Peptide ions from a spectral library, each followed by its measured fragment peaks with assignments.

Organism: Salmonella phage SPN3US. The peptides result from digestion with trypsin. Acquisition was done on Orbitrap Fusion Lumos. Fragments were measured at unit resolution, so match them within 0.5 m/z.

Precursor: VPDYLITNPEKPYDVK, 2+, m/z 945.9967
129.20 165
130.08 151
136.16 78 "imm. Y"
147.11 250 "y1"
169.13 138 "a2"
175.16 59
197.22 98 "b2"
213.08 345
216.18 58
227.11 166
246.16 510 "y2"
277.12 88
312.15 258 "b3"
337.29 59
348.25 75
355.18 435
361.21 109 "y3"
376.18 889
390.13 60
392.24 91
442.17 82
447.24 406 "a4"
461.23 266
469.30 93
471.29 61
475.23 446 "b4"
489.25 684
490.18 72
524.18 87 "y4"
543.27 71
560.34 421 "a5"
574.28 117
588.26 419 "b5"
590.35 71
602.38 333
603.38 188
615.38 81
621.32 999 "y5"
622.31 71 "y5 13C"
673.33 131 "a6"
683.41 70 "b6-H2O"
685.35 106
701.37 205 "b6"
703.42 128
730.33 123
749.35 237 "y6"
782.25 61
784.46 92 "b7-H2O"
802.43 63 "b7"
823.38 63 "b14++"
829.50 238
830.51 69
847.49 70
896.52 170 "y15++"
898.56 60 "b8-H2O"
916.43 173 "b8"
937.09 149 "precursor-H2O++"
943.52 63
975.53 655 "y8"
976.60 86 "y8 13C"
1089.56 205 "y9"
1190.62 452 "y10"
1191.59 66 "y10 13C"
1303.62 113 "y11"
Match confidence: firm, 99%

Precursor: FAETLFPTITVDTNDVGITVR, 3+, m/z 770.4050
120.05 746 "imm. F"
136.20 239
169.07 449
171.10 205
173.10 227
175.20 275 "y1"
183.12 207
185.17 192
186.11 761
187.14 298
191.07 422 "a2"
199.12 318
201.11 403 "b2-H2O"
213.14 204
215.10 314
219.13 484 "b2"
229.08 237
285.18 267
298.13 451
315.10 881
316.20 328
326.17 232
328.20 208
343.18 201
344.15 238
348.21 194 "b3"
369.15 321
375.20 349 "y3"
385.41 191
395.19 365
397.18 380
398.22 326
411.21 206
413.13 270
414.16 298
415.17 210
431.16 263 "b4-H2O"
501.22 205
512.17 240
531.64 259
543.24 268
544.22 296 "b5-H2O"
545.30 999 "y5"
546.31 268 "y5 13C"
562.33 349 "b5"
627.31 276 "y6-NH3"
638.29 199
644.38 566 "y6"
656.30 241
691.29 222 "b6-H2O"
709.26 271 "b6"
759.39 410 "y7"
768.33 197
785.36 264
873.42 280 "y8"
874.41 315 "y16++"
898.43 217
974.43 283 "y9"
975.42 317
1018.48 218 "b19++"
1089.44 447 "y10"
1090.42 651
1126.47 196
1127.43 191
Match confidence: firm, 99%

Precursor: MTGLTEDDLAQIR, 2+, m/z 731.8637
110.07 110
120.20 82
129.13 132
130.14 85
136.14 109
143.13 94
147.13 77
157.14 99 "y1-H2O"
159.13 91
160.10 110
171.17 156
173.04 265
175.12 326 "y1"
183.11 81
185.17 117
187.05 80
199.09 130
201.12 257
205.23 126
211.20 76
215.24 150
226.16 82
233.14 108 "b2"
242.11 126
244.18 95
270.13 122 "y2-H2O"
271.16 72
272.05 197 "b3-H2O"
275.09 104
288.22 98 "y2"
290.10 102 "b3"
306.17 367
317.09 119
334.22 108
346.18 71
348.20 377
357.20 78
374.19 242
375.17 102
416.22 98 "y3"
465.18 82
487.27 180 "y4"
489.18 168
506.30 102
600.27 170 "y5"
604.31 86
619.31 74
690.67 86
699.76 81
715.40 140 "y6"
717.33 230
722.88 103 "precursor-H2O++"
726.05 96
775.34 143
830.38 165 "y7"
832.35 135
844.55 85
846.37 143
929.36 999
930.31 137
959.46 266 "y8"
1060.48 313 "y9"
1115.42 189
1230.41 77 "y11"
Match confidence: firm, 99%

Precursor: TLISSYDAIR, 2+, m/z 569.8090
101.09 38
110.07 60
120.19 110
129.07 110
130.07 44
136.17 137 "imm. Y"
143.14 69
147.07 55
157.14 57 "y1-H2O"
169.16 54
171.08 79
172.09 35
173.06 60
175.13 203 "y1"
183.15 62
185.22 41
187.13 999 "a2"
197.18 41 "b2-H2O"
199.14 72
200.15 39
201.14 90
215.19 542 "b2"
217.11 59
221.15 35
227.16 48
228.21 36
229.16 38
234.22 42
237.13 102
244.09 35
249.13 47
265.06 46
288.18 47 "y2"
289.16 51
310.19 49 "b3-H2O"
328.14 55 "b3"
342.13 34
353.34 45
359.24 172 "y3"
391.23 45
422.46 36
474.26 69 "y4"
483.23 91
497.24 38
512.40 40
526.20 37
527.24 48
552.21 35
553.21 40
560.94 63
612.30 58
613.39 73
637.33 91 "y5"
724.29 190 "y6"
793.36 34 "y7-H2O"
803.40 41
811.29 836 "y7"
812.27 74 "y7 13C"
855.40 41
874.46 49
894.38 43
906.41 47 "y8-H2O"
924.41 675 "y8"
925.39 63 "y8 13C"
Match confidence: firm, 99%

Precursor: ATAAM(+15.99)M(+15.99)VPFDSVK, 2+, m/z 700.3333
129.08 75 "y1-H2O"
130.14 53
145.16 44 "a2"
147.19 100 "y1"
155.10 143 "b2-H2O"
157.09 36
173.13 92 "b2"
175.18 42
185.16 44
187.06 475
215.13 999
219.14 48
226.14 166 "b3-H2O"
227.20 69
229.28 48
243.12 582
244.11 79
276.19 75
290.17 39
295.09 36
315.17 51
326.24 37
328.17 42
333.22 54 "y3"
356.13 60
358.04 49
360.15 72
375.31 36
394.16 38
398.98 38
437.20 53
448.21 54 "y4"
465.07 43
484.35 42
502.28 492
537.23 36
543.62 85 "y9++"
547.40 47
564.82 35
573.16 85
582.68 39
627.70 41
636.51 35
657.19 62
659.92 41
669.22 40
683.28 35
687.30 106
690.20 42 "b7-H2O"
691.59 50
692.37 306 "y6"
693.35 324
708.03 52
791.46 38 "y7"
792.33 82
802.25 137
875.37 52
915.58 58
938.33 37 "y8"
939.42 86
1022.46 91
1093.40 50
1158.44 311
1159.37 43
Match confidence: firm, 99%